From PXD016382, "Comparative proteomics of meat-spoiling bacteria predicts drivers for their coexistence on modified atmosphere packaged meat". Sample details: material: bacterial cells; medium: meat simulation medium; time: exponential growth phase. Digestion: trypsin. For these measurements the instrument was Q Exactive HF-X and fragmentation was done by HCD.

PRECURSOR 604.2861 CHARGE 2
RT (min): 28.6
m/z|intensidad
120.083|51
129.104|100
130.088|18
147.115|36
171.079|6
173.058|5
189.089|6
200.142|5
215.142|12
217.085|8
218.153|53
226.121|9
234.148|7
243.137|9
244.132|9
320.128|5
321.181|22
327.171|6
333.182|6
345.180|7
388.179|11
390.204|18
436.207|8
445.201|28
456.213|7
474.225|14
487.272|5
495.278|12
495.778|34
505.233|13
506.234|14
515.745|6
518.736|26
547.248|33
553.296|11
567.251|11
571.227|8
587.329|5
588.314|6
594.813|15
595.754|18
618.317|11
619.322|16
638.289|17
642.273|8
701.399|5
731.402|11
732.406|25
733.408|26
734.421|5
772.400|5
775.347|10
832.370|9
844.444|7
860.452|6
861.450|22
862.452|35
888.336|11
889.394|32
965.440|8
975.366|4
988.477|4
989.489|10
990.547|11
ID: IEENM[Oxidation]EIADK, strong
Mods: oxidation on M5
Theoretical neutral mass: 1206.5438 Da
Bond coverage: 3 of 9
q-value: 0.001
Stretches of unproven order: I1-E2, E3-I7, A8-D9
Explained peaks: 130.088 [y1-17], 147.115 [y1], 215.142 [a2], 243.137 [b2], 244.132 [y2-18], 333.182 [y3], 965.440 [y8]